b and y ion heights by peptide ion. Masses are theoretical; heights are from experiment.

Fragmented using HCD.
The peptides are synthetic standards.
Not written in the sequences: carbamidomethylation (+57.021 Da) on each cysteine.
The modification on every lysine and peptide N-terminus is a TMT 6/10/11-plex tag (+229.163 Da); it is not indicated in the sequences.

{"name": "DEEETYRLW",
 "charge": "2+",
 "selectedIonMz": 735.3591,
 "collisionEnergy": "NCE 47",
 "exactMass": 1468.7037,
 "peak_mz": [205.097, 318.181, 345.197, 474.240, 576.772, 603.282, 637.346, 732.325, 738.393, 833.373, 867.436, 996.436, 1125.521],
 "h": [0.23, 0.08, 0.53, 0.49, 0.04, 0.89, 0.07, 1.00, 0.08, 0.45, 0.09, 0.15, 0.19],
 "ann": ["y1", "y2", "b1", "b2", "b7++", "b3", "y4", "b4", "y5", "b5", "y6", "b6", "y8"]}

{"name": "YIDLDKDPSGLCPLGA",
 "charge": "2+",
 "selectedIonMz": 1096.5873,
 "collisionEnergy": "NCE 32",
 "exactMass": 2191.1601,
 "peak_mz": [260.160, 357.213, 393.234, 506.318, 517.244, 621.345, 687.349, 709.900, 734.429, 753.416, 781.927, 838.469, 849.456, 871.434, 918.484, 967.011, 1023.553, 1052.063, 1206.714, 1321.740, 1343.719, 1458.746, 1505.825, 1562.847, 1571.830, 1675.931, 1835.961],
 "h": [0.05, 0.41, 0.18, 0.11, 0.21, 0.38, 0.01, 0.01, 0.06, 0.09, 0.17, 0.34, 0.33, 0.32, 1.00, 0.10, 0.34, 0.17, 0.05, 0.32, 0.09, 0.02, 0.01, 0.01, 0.04, 0.02, 0.01],
 "ann": ["y3", "y4", "b1", "b2", "y5", "b3", "y7", "b8++", "b4", "b9++", "b10++", "b11++", "b5", "y9", "b12++", "b13++", "b14++", "b15++", "b6", "b7", "y11", "y12", "b9", "b10", "y13", "b11", "b12"]}

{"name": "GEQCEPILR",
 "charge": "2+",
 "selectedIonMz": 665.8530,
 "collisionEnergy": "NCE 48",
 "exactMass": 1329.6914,
 "peak_mz": [175.119, 287.192, 288.203, 401.287, 416.234, 498.340, 544.293, 627.382, 704.323, 787.413, 833.366, 915.472, 930.419, 1044.514],
 "h": [1.00, 0.22, 0.15, 0.03, 0.53, 0.52, 0.57, 0.03, 0.28, 0.03, 0.27, 0.03, 0.05, 0.01],
 "ann": ["y1", "b1", "y2", "y3", "b2", "y4", "b3", "y5", "b4", "y6", "b5", "y7", "b6", "y8"]}

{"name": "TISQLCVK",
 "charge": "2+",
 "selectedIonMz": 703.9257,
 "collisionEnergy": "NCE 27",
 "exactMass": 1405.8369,
 "peak_mz": [331.218, 376.276, 444.302, 475.344, 531.334, 538.820, 635.375, 659.393, 748.459, 772.477, 876.517, 932.507, 963.549, 1031.576, 1076.634],
 "h": [0.87, 1.00, 0.82, 0.33, 0.33, 0.02, 0.51, 0.36, 0.28, 0.27, 0.10, 0.12, 0.32, 0.15, 0.16],
 "ann": ["b1", "y1", "b2", "y2", "b3", "y7++", "y3", "b4", "y4", "b5", "y5", "b6", "y6", "b7", "y7"]}

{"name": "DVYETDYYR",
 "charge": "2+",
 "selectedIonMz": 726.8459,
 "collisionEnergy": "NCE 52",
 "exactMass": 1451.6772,
 "peak_mz": [175.119, 338.182, 345.197, 444.266, 501.246, 607.329, 717.320, 736.371, 952.446],
 "h": [0.56, 0.08, 1.00, 0.30, 0.13, 0.14, 0.01, 0.05, 0.02],
 "ann": ["y1", "y2", "b1", "b2", "y3", "b3", "y5", "b4", "b6"]}

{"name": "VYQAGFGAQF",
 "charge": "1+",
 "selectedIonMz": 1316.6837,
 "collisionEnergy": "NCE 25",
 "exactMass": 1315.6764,
 "peak_mz": [294.145, 492.302, 569.272, 620.361, 626.293, 691.398, 697.330, 748.419, 825.389, 895.488, 952.509, 988.452, 1023.546, 1151.605],
 "h": [0.04, 0.38, 0.04, 0.90, 0.06, 1.00, 0.10, 0.54, 0.10, 0.81, 0.51, 0.23, 0.88, 0.93],
 "ann": ["y2", "b2", "y5", "b3", "y6", "b4", "y7", "b5", "y8", "b6", "b7", "y9", "b8", "b9"]}

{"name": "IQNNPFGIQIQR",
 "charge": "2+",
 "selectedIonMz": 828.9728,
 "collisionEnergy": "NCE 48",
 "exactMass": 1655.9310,
 "peak_mz": [175.119, 303.178, 343.254, 416.262, 471.313, 544.320, 585.356, 657.404, 699.399, 714.426, 796.451, 861.494, 943.520, 958.547, 1000.541, 1072.590, 1113.625],
 "h": [0.79, 0.12, 1.00, 0.12, 0.62, 0.11, 0.43, 0.04, 0.66, 0.12, 0.05, 0.04, 0.07, 0.10, 0.10, 0.02, 0.02],
 "ann": ["y1", "y2", "b1", "y3", "b2", "y4", "b3", "y5", "b4", "y6", "b5", "y7", "b6", "y8", "b7", "y9", "b8"]}

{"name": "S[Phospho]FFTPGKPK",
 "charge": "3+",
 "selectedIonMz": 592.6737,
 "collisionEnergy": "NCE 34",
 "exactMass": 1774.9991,
 "peak_mz": [376.276, 397.169, 415.797, 444.308, 473.328, 492.834, 543.358, 616.892, 652.346, 690.426, 691.305, 887.608, 984.661, 1085.708],
 "h": [0.08, 0.20, 0.05, 0.04, 0.59, 1.00, 0.38, 0.19, 0.13, 0.25, 0.04, 0.02, 0.09, 0.01],
 "ann": ["y1", "b1", "y3++", "y4++", "y2", "y5++", "y6++", "y7++", "b7++", "y8++", "b3", "y4", "y5", "y6"]}

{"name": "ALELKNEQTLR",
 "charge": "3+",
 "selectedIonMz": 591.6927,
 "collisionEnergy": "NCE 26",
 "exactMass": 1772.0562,
 "peak_mz": [175.119, 288.203, 301.207, 389.251, 414.291, 507.342, 517.309, 543.334, 559.330, 564.363],
 "h": [1.00, 0.09, 0.25, 0.05, 0.15, 0.44, 0.28, 0.30, 0.10, 0.34],
 "ann": ["y1", "y2", "b1", "y3", "b2", "b5++", "y4", "b3", "y7++", "b6++"]}

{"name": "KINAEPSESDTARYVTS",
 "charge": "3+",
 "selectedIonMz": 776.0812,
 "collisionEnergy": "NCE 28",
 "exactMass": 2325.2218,
 "peak_mz": [207.098, 294.218, 350.760, 407.781, 443.300, 507.821, 556.347, 587.428, 599.863, 656.804, 664.385, 696.367, 707.901, 765.414, 797.415, 815.938, 851.457, 885.592, 912.442, 999.474, 1011.039, 1014.635, 1060.573, 1128.517, 1215.549, 1312.602],
 "h": [0.05, 0.02, 0.05, 0.11, 0.10, 1.00, 0.06, 0.02, 0.05, 0.15, 0.17, 0.01, 0.05, 0.40, 0.20, 0.04, 0.02, 0.02, 0.02, 0.08, 0.02, 0.14, 0.04, 0.02, 0.03, 0.24],
 "ann": ["y2", "b1++", "b2++", "b3++", "b4++", "b5++", "b6++", "b1", "b7++", "y12++", "b8++", "y6", "b9++", "b10++", "y7", "b11++", "b12++", "b4", "y8", "y9", "b14++", "b5", "b15++", "y10", "y11", "y12"]}

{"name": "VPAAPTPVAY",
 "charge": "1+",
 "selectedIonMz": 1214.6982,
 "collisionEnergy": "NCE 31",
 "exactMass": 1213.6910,
 "peak_mz": [253.118, 329.239, 426.291, 449.239, 497.328, 550.287, 568.366, 647.340, 665.418, 718.377, 766.466, 886.467, 962.587, 1033.624],
 "h": [0.03, 0.99, 0.07, 0.47, 0.45, 0.04, 1.00, 0.28, 0.06, 0.12, 0.34, 0.35, 0.12, 0.09],
 "ann": ["y2", "b1", "b2", "y4", "b3", "y5", "b4", "y6", "b5", "y7", "b6", "y9", "b8", "b9"]}